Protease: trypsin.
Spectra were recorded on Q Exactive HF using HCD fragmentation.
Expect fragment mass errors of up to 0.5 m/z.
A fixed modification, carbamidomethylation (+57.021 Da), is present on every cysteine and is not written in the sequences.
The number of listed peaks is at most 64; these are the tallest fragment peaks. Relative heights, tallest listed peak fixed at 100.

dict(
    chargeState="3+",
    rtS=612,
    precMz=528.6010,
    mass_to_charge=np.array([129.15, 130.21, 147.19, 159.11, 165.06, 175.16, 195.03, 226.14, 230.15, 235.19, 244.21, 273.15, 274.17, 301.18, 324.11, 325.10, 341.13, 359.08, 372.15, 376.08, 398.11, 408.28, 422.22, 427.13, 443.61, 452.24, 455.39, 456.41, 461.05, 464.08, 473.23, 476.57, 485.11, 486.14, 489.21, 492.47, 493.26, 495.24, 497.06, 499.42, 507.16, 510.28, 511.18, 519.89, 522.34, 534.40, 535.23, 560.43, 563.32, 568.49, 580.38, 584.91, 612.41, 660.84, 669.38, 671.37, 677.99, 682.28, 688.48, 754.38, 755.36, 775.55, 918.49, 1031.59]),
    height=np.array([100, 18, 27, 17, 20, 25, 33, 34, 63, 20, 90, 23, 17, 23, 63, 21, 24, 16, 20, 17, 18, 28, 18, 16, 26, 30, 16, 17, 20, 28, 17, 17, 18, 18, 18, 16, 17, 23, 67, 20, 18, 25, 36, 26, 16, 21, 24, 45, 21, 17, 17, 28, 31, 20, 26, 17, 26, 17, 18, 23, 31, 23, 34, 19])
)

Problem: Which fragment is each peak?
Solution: y1-H2O = 129.15 | y1 = 147.19 | immonium W = 159.11 | y2-H2O = 226.14 | b2 = 230.15 | y2 = 244.21 | y3 = 372.15 | y8^2 = 452.24 | y4-H2O = 455.39 | y4-NH3 = 456.41 | y4 = 473.23 | y12^3 = 495.24 | b4-H2O = 535.23 | y5 = 560.43 | y10^2 = 584.91 | y11^2 = 677.99 | y6 = 688.48 | y7 = 775.55 | y9 = 1031.59

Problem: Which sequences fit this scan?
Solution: TQWHQQSQSTKPK
Assignment confidence: confident

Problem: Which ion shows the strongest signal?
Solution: m/z 129.15 corresponds to y1-H2O, i.e. the last residue (K), charge 1+ after loss of water.

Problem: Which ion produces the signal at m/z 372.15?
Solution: Peak m/z 372.15 -> y3: the last 3 residues (KPK), charge 1+.

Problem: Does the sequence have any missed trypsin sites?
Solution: None were missed.

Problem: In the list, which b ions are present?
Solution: b2.